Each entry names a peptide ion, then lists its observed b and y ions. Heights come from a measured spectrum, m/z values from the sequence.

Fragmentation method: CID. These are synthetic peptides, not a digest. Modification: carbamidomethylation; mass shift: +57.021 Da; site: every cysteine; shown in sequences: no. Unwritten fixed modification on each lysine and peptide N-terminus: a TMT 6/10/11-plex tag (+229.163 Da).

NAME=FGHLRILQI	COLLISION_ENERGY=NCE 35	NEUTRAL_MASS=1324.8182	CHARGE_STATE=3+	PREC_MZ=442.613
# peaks
132.102 ... 233 <y1>
260.160 ... 233 <y2>
286.163 ... 814 <b3++>
342.705 ... 233 <b4++>
420.756 ... 814 <b5++>
434.260 ... 349 <b2>
477.298 ... 581 <b6++>
533.840 ... 3373 <b7++>
571.319 ... 349 <b3>
597.869 ... 10000 <b8++>
642.430 ... 233 <y5>
755.514 ... 233 <y6>

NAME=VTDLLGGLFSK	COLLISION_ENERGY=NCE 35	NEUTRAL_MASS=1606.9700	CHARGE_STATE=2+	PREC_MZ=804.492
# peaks
329.239 ... 1500 <b1>
376.276 ... 1000 <y1>
430.286 ... 800 <b2>
463.308 ... 1899 <y2>
545.313 ... 10000 <b3>
610.376 ... 2500 <y3>
658.397 ... 3701 <b4>
723.460 ... 900 <y4>
771.481 ... 4600 <b5>
780.482 ... 2100 <y5>
828.503 ... 1400 <b6>
837.503 ... 6802 <y6>
885.524 ... 1200 <b7>
950.587 ... 3101 <y7>
998.608 ... 1801 <b8>
1063.671 ... 7700 <y8>
1145.677 ... 1400 <b9>
1178.698 ... 1100 <y9>
1232.709 ... 700 <b10>
1279.746 ... 3000 <y10>

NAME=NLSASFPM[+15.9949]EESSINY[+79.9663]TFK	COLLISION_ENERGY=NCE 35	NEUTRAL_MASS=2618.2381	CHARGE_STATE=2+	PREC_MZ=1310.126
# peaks
376.276 ... 500 <y1>
457.297 ... 1300 <b2>
523.344 ... 600 <y2>
544.329 ... 2200 <b3>
615.366 ... 2600 <b4>
624.392 ... 1100 <y3>
702.398 ... 4099 <b5>
837.370 ... 100 <y11++>
849.467 ... 6499 <b6>
867.422 ... 1000 <y4>
885.897 ... 400 <y12++>
946.520 ... 400 <b7>
959.431 ... 300 <y13++>
981.464 ... 3101 <y5>
1002.947 ... 200 <y14++>
1038.465 ... 400 <y15++>
1081.981 ... 200 <y16++>
1093.555 ... 700 <b8>
1094.548 ... 1300 <y6>
1138.523 ... 200 <y17++>
1181.581 ... 1899 <y7>
1222.598 ... 1801 <b9>
1268.613 ... 10000 <y8>
1351.640 ... 1899 <b10>
1397.655 ... 500 <y9>
1438.672 ... 700 <b11>
1525.704 ... 500 <b12>
1526.698 ... 600 <y10>
1638.788 ... 900 <b13>
1673.733 ... 900 <y11>
1752.831 ... 1400 <b14>
1770.786 ... 5898 <y12>
1917.854 ... 1000 <y13>
1995.861 ... 500 <b15>

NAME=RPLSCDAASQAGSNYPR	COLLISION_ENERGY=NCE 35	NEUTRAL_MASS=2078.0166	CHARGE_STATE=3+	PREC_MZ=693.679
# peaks
272.172 ... 800 <y2>
298.708 ... 100 <b3++>
342.224 ... 200 <b4++>
347.169 ... 100 <y6++>
386.271 ... 500 <b1>
422.239 ... 300 <b5++>
435.235 ... 600 <y3>
479.753 ... 10000 <b6++>
515.271 ... 3000 <b7++>
549.278 ... 600 <y4>
550.790 ... 3999 <b8++>
561.270 ... 200 <y11++>
594.306 ... 1700 <b9++>
596.408 ... 200 <b3>
618.784 ... 100 <y12++>
636.310 ... 1200 <y5>
658.335 ... 5898 <b10++>
683.440 ... 500 <b4>
722.364 ... 1000 <b12++>
764.369 ... 4900 <y7>
765.880 ... 2400 <b13++>
822.902 ... 2500 <b14++>
847.384 ... 100 <y16++>
892.427 ... 1500 <y8>
904.433 ... 1500 <b15++>
952.960 ... 500 <b16++>
958.498 ... 700 <b6>
979.459 ... 2500 <y9>
1029.535 ... 400 <b7>
1050.496 ... 1000 <y10>
1100.572 ... 800 <b8>
1121.533 ... 3000 <y11>
1187.604 ... 300 <b9>
1236.560 ... 100 <y12>

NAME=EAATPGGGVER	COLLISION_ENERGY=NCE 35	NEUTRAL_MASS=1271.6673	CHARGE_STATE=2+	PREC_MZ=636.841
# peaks
287.651 ... 800 <y6++>
304.162 ... 200 <y2>
359.213 ... 5601 <b1>
386.701 ... 300 <y8++>
403.230 ... 200 <y3>
430.250 ... 4199 <b2>
460.251 ... 300 <y4>
501.287 ... 6201 <b3>
517.273 ... 500 <y5>
574.294 ... 2000 <y6>
602.335 ... 10000 <b4>
671.347 ... 10000 <y7>
699.387 ... 100 <b5>
756.409 ... 1000 <b6>
772.395 ... 3501 <y8>
813.430 ... 1000 <b7>
843.432 ... 4600 <y9>
870.452 ... 3799 <b8>
914.469 ... 8101 <y10>
969.520 ... 2600 <b9>
1098.563 ... 5000 <b10>

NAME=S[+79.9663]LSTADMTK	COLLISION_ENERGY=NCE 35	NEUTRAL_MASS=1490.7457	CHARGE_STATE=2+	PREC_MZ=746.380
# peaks
376.276 ... 600 <y1>
397.169 ... 500 <b1>
477.323 ... 400 <y2>
510.253 ... 100 <b2>
608.364 ... 3401 <y3>
698.332 ... 10000 <b4>
723.391 ... 700 <y4>
769.369 ... 100 <b5>
794.428 ... 600 <y5>
884.396 ... 1500 <b6>
895.476 ... 600 <y6>
982.508 ... 800 <y7>
1015.437 ... 200 <b7>
1095.592 ... 800 <y8>

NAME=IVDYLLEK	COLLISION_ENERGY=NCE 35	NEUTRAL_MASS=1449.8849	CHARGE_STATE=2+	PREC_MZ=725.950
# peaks
343.254 ... 2100 <b1>
376.276 ... 2400 <y1>
442.323 ... 1400 <b2>
505.318 ... 1899 <y2>
557.350 ... 10000 <b3>
618.402 ... 2400 <y3>
720.413 ... 400 <b4>
731.486 ... 600 <y4>
833.497 ... 2400 <b5>
894.550 ... 8701 <y5>
946.581 ... 1600 <b6>
1009.577 ... 2600 <y6>
1075.624 ... 2100 <b7>
1108.645 ... 3899 <y7>

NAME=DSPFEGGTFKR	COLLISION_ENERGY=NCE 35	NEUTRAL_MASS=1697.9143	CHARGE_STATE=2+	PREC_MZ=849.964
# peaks
345.197 ... 800 <b1>
432.229 ... 200 <b2>
447.772 ... 400 <y6++>
634.353 ... 400 <y9++>
676.350 ... 200 <b4>
677.869 ... 10000 <y10++>
679.445 ... 400 <y3>
762.909 ... 300 <b10++>
805.393 ... 1100 <b5>
894.536 ... 1300 <y6>
1023.578 ... 300 <y7>
1267.700 ... 500 <y9>
1354.732 ... 700 <y10>
1524.810 ... 400 <b10>

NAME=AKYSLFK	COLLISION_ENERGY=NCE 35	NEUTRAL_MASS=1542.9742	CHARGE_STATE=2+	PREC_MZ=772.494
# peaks
301.207 ... 1100 <b1>
376.276 ... 7900 <y1>
454.784 ... 700 <b4++>
511.326 ... 1200 <b5++>
523.344 ... 7700 <y2>
584.860 ... 2000 <b6++>
622.394 ... 9102 <y6++>
636.428 ... 3999 <y3>
658.465 ... 10000 <b2>
723.460 ... 8198 <y4>
821.529 ... 5000 <b3>
886.524 ... 9502 <y5>
908.561 ... 3501 <b4>
1021.645 ... 6401 <b5>
1168.713 ... 8799 <b6>
1243.781 ... 3501 <y6>

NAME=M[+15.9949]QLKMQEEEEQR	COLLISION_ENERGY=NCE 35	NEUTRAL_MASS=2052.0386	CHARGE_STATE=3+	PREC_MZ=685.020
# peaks
303.178 ... 4399 <y2>
377.206 ... 200 <b1>
432.220 ... 1100 <y3>
488.307 ... 700 <b4++>
505.264 ... 200 <b2>
553.827 ... 600 <b5++>
561.263 ... 1200 <y4>
618.348 ... 1100 <b3>
690.305 ... 400 <y5>
718.356 ... 400 <y9++>
746.899 ... 1801 <b8++>
774.898 ... 500 <y10++>
811.420 ... 1801 <b9++>
819.348 ... 400 <y6>
838.927 ... 1100 <y11++>
875.941 ... 10000 <b10++>
939.971 ... 1700 <b11++>
947.406 ... 500 <y7>
1078.447 ... 400 <y8>